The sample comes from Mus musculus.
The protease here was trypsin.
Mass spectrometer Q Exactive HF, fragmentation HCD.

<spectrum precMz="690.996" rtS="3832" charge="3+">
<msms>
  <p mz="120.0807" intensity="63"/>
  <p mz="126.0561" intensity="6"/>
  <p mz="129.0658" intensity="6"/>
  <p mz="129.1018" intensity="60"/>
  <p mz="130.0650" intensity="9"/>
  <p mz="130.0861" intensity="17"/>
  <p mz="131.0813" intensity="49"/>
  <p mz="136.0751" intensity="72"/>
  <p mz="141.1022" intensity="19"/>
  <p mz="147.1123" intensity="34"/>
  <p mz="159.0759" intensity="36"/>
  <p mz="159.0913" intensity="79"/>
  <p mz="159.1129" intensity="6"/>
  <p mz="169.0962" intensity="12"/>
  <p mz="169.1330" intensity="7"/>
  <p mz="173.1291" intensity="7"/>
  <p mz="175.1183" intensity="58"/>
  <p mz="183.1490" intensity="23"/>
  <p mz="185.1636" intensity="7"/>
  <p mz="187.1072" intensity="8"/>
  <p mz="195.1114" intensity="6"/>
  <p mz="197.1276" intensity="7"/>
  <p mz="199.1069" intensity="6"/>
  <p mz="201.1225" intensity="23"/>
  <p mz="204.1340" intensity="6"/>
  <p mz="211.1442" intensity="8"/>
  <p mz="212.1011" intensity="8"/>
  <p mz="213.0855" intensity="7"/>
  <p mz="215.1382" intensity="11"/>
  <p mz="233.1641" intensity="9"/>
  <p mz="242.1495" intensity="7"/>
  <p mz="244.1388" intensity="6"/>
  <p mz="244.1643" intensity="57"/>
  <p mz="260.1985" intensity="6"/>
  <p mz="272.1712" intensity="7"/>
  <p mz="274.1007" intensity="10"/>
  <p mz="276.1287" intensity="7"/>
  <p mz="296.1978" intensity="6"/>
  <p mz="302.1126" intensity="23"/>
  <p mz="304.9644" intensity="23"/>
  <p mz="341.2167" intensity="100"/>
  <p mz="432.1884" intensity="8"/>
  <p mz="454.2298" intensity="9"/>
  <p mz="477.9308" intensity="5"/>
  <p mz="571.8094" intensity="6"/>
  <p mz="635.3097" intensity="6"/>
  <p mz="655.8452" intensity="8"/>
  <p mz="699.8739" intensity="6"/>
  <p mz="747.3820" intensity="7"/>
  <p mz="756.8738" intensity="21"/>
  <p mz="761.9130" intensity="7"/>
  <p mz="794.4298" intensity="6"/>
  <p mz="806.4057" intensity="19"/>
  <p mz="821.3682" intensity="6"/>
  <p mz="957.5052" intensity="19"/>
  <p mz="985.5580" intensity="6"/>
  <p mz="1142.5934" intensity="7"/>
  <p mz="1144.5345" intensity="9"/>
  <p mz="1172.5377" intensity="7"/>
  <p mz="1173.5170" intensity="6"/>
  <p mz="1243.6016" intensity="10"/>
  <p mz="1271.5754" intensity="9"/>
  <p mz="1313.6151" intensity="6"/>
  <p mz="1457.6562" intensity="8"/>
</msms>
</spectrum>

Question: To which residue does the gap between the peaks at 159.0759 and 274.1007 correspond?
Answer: They sit 115.0248 apart, and that matches aspartate (D) (residue mass 115.0269).

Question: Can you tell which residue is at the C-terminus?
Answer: Lysine, symbol K.

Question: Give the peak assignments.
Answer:
147.1123	y1 +K
244.1643	y2 +P
341.2167	y3 +P
794.4298	y7
655.8452	y11++
756.8738	y13++ +SD
806.4057	y14++ +V
159.0759	b2 +SA
274.1007	b3 +D
129.1018	y1-H2O
130.0861	y1-NH3
131.0813	a2
454.2298	PENI internal
159.0913	W immonium

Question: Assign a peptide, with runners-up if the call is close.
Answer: SADWVSDWSSRPENIPPK - 99%

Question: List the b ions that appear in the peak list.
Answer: b2 and b3.

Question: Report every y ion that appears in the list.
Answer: y1, y2, y3, y7, y11, y13 and y14.

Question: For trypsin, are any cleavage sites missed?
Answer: It has none.

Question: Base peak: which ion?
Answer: The m/z 341.2167 peak is y3, meaning the last 3 residues (PPK), charge 1+.